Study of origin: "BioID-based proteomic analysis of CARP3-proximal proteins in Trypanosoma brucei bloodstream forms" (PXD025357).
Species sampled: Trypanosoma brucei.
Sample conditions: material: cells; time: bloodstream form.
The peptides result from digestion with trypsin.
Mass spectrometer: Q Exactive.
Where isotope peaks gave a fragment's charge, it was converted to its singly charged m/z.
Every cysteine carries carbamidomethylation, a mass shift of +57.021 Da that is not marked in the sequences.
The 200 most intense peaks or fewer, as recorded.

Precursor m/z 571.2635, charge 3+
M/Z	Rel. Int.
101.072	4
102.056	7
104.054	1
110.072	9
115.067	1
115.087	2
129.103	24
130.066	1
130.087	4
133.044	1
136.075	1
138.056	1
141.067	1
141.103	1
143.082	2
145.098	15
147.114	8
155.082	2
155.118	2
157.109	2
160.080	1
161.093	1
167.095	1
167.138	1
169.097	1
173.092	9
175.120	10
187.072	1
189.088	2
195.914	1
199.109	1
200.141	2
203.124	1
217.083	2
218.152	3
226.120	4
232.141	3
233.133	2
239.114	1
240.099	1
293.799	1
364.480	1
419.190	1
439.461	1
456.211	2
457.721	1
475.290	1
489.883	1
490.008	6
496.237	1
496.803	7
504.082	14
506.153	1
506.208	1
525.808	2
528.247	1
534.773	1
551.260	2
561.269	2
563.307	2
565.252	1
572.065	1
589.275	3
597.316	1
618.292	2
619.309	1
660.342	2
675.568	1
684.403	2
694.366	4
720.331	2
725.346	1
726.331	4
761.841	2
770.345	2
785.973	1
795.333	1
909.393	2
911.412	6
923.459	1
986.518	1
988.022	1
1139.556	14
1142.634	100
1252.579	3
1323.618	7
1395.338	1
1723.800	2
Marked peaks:
- 175.120: y1 +R
- 232.141: y2 +G
- 589.275: y6
- 726.331: y7 +H
- 911.412: y9 +GQ
- 456.211: y9++
- 1252.579: y12 +NNL
- 1323.618: y13 +A
- 770.345: y15++ +TD
- 173.092: b2 +TA
- 157.109: y1-H2O
- 419.190: y8-NH3++
- 561.269: y11-NH3++
- 618.292: y12-NH3++
- 761.841: y15-NH3++
- 155.082: b2-H2O
- 145.098: a2
- 565.252: parent-H2O+++
- 101.072: imm. Q
- 102.056: imm. E
- 110.072: imm. H
Proposed peptides:
#1 TATDANNLGQHGGNEGR: 99%
Modified residues: none
Chemical formula: C66H106N26O28
Precursor error: +1.0 ppm
Backbone bonds with an ion: 8 of 16
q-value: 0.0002
From protein: Uncharacterized protein (Tb11.02.4760, Q384X8)
Organism: Trypanosoma brucei
Order taken from the database: T1-A2, T3-D4, N6-L8, G9-Q10, G12-E15